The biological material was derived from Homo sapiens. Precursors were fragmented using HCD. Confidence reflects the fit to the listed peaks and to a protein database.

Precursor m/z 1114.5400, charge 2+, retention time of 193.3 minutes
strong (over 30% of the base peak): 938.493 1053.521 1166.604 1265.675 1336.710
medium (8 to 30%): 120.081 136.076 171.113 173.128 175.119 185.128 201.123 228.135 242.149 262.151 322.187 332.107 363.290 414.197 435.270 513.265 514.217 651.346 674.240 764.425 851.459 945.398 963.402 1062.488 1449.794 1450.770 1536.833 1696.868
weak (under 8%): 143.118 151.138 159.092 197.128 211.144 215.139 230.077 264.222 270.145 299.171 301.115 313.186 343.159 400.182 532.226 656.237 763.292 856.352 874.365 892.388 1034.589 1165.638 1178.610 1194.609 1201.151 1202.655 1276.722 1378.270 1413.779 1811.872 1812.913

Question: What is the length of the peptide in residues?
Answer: 20 residues long.

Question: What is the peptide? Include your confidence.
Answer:
- SLSEDC[Carbamidomethyl]SLAVLDSSLSELFR [almost certain]

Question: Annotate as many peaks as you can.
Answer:
imm(F): 120.081
int AV-CO: 143.118
int AV: 171.113
a2: 173.128
y1: 175.119
int LA: 185.128
b2: 201.123
b3-H2O: 270.145
y2: 322.187
int SED: 332.107
y3: 435.270
b5-H2O: 514.217
b5: 532.226
y5: 651.346
b6-H2O: 674.240
y6: 764.425
y7: 851.459
b8-H2O: 874.365
y8: 938.493
b9-H2O: 945.398
b9: 963.402
y9: 1053.521
b10: 1062.488
y10: 1166.604
y11: 1265.675
y12: 1336.710
y13: 1449.794
y14: 1536.833
y15: 1696.868
y16: 1811.872

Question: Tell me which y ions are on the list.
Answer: y1, y2, y3, y5, y6, y7, y8, y9, y10, y11, y12, y13, y14, y15 and y16.